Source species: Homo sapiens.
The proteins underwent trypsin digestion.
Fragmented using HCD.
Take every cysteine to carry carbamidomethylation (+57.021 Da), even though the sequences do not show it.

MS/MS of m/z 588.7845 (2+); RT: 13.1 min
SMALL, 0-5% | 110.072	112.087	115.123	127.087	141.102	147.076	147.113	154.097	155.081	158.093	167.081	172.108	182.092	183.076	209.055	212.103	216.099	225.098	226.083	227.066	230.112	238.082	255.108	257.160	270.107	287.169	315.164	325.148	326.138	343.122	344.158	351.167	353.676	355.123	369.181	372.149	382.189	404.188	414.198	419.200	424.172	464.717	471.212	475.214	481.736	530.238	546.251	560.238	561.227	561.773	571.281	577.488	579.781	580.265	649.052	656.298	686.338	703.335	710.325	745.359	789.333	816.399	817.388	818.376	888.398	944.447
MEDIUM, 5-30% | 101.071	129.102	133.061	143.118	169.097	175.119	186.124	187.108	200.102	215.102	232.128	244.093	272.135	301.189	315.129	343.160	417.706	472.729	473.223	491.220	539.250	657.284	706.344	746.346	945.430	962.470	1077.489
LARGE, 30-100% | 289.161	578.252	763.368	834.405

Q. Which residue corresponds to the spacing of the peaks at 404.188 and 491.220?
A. Here the gap is 87.032, a match for serine (S) with its residue mass of 87.032.

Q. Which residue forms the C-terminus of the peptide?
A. Arginine (R).

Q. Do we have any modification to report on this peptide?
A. No modification to report.

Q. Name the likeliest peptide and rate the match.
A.
- VDQAGKSSDNR (prob. 0.99)

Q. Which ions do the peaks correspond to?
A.
y2: 289.161
y7: 763.368
y5: 578.252
y8: 834.405
imm Q: 101.071
y9-NH3 2+: 473.223
b3: 343.160
DQ internal: 244.093
y2-NH3: 272.135
y1: 175.119
y10 2+: 539.250
b2: 215.102
y6: 706.344
GK internal: 186.124
y4: 491.220
y9: 962.470
a2: 187.108
y9-H2O 2+: 472.729
y8 2+: 417.706
QA internal: 200.102
y7-NH3: 746.346
y9-NH3: 945.430
y10: 1077.489
DQA internal: 315.129
b9: 888.398
b4: 414.198
y7 2+: 382.189
QA-CO internal: 172.108
y5-NH3: 561.227
y9 2+: 481.736
imm R-NH3: 112.087
y5-H2O: 560.238
precursor-NH3 2+: 580.265
a3: 315.164
AGK internal: 257.160
y7-H2O: 745.359
y8-H2O: 816.399
DQAG internal: 372.149
y1-NH3: 158.093
y9-H2O: 944.447
b3-NH3: 326.138
b3-H2O: 325.148
precursor-H2O 2+: 579.781
y10-H2O 2+: 530.238
DQ-CO internal: 216.099
y6 2+: 353.676
y3: 404.188